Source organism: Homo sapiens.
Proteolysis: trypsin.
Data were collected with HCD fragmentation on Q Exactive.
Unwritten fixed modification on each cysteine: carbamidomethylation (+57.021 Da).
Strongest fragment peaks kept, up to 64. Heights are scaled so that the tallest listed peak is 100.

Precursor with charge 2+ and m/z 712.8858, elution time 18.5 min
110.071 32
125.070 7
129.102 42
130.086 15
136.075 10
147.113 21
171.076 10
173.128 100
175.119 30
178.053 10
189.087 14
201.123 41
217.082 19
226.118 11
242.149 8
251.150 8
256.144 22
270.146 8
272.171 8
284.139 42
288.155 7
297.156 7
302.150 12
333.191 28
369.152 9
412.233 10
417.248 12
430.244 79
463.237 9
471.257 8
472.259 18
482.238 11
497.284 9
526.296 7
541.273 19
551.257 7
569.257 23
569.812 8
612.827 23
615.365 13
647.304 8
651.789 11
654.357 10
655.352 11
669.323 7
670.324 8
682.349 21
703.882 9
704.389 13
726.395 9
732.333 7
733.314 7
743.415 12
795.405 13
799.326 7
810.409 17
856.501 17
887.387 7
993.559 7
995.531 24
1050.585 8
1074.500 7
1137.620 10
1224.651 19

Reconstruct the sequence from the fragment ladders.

At charge 2+, a precursor m/z of 712.8858 gives a neutral mass of 1423.757 Da.

y series | from C-terminus | start H2O + H+ (19.018):
y1 147.113: +128.095 = K
y2 333.191: +186.078 = W
y3 430.244: +97.053 = P
y5 615.365: +185.121 = a gap consistent with G + K
y6 743.415: +128.050 = Q
y7 856.501: +113.086 = L/I
y8 993.559: +137.058 = H
y9 1050.585: +57.026 = G
y10 1137.620: +87.035 = S
y11 1224.651: +87.031 = S
Remainder from the last y ion to MH+: 200.11 = a gap consistent with L/I + S, or T + V

Reading the b ions from the N-terminus, with a proton (1.007) as the start:
b2 201.123: +200.116 = a gap consistent with L/I + S, or T + V
b3 288.155: +87.032 = S
b(n) 682.349: +394.194 = a gap that this step does not resolve
b(n) 810.409: +128.060 = Q
b(n) 995.531: +185.122 = a gap consistent with G + K
The last b ion falls 411.22 short of MH+ minus water, which corresponds to a gap that this step does not resolve

Combined: <200.116>SSGHLQ<185.122>PWK. These steps give only the mass of each gap. L stands for leucine or isoleucine, which have the same mass.

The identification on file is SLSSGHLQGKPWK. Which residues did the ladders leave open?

SL weighs 200.116, for the gap of 200.116.
GK weighs 185.116, for the gap of 185.122.
The whole peptide comes to 1423.757 Da, against 1423.757 measured.

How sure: 0.99
Annotated peaks: {"110.071": "imm H", "129.102": "y1-H2O", "130.086": "y1-NH3", "147.113": "y1", "173.128": "a2", "201.123": "b2", "242.149": "int LQ", "251.150": "int HL", "256.144": "int PW-CO", "270.146": "b3-H2O", "284.139": "int PW", "288.155": "b3", "333.191": "y2", "369.152": "int SSGH", "412.233": "y3-H2O", "430.244": "y3", "497.284": "y8(2+)", "551.257": "b6-H2O", "612.827": "y11(2+)", "615.365": "y5", "654.357": "a7", "682.349": "b7", "703.882": "prec-H2O(2+)", "704.389": "prec-H2O(2+) 13C", "726.395": "y6-NH3", "743.415": "y6", "810.409": "b8", "856.501": "y7", "993.559": "y8", "995.531": "b10", "1050.585": "y9", "1137.620": "y10", "1224.651": "y11"}